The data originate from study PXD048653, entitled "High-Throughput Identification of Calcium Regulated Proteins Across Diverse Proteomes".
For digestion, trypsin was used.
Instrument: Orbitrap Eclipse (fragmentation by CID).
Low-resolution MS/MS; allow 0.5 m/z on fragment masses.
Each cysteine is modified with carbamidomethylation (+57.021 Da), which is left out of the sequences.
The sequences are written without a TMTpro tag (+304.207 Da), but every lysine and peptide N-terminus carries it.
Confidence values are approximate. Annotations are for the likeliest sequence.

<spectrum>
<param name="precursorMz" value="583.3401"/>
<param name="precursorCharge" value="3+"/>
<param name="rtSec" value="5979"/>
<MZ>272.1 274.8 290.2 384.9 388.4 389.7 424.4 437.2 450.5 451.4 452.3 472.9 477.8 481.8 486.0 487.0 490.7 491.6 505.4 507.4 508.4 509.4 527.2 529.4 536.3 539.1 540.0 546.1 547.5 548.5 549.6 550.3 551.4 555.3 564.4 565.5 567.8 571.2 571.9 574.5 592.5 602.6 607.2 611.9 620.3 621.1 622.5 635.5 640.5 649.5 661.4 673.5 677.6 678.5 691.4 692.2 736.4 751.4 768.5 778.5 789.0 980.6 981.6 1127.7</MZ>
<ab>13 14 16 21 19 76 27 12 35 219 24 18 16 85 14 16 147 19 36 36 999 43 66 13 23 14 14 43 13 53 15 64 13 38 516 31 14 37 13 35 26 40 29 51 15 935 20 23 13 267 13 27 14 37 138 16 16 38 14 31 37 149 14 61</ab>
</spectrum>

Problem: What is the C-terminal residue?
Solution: Lysine, written K.

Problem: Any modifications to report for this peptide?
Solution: Modifications to report: none.

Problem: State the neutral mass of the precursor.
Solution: Evaluating 3 × (m/z − 1.00728) gives 1746.998 Da.

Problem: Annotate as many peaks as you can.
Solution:
m/z 508.4: y2
m/z 621.1: b9^2
m/z 564.4: a3 or b8^2
m/z 649.5: b10^2
m/z 451.4: y1
m/z 980.6: b7
m/z 490.7: b7^2
m/z 691.4: b4
m/z 481.8: b7-H2O^2
m/z 1127.7: b8
m/z 611.9: b9-H2O^2
m/z 509.4: y2 iso1
m/z 555.3: b8-H2O^2
m/z 751.4: y4-NH3
m/z 505.4: b2
m/z 574.5: b3-H2O
m/z 778.5: b5
m/z 673.5: b4-H2O
m/z 424.4: b6-H2O^2
m/z 592.5: b3
m/z 452.3: y1 iso1
m/z 384.9: y4^2
m/z 692.2: b4 iso1
m/z 981.6: b7 iso1

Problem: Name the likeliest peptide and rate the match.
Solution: SLSVSSDFLGK
Confidence in the match: confident

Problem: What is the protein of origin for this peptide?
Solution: Girdin (CCDC88A, Q3V6T2), residues 1713 to 1723.

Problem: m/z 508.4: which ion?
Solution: The signal at m/z 508.4 corresponds to y2, namely the last 2 residues (GK), charge 1+.

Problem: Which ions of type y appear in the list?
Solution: y1, y2 and y4.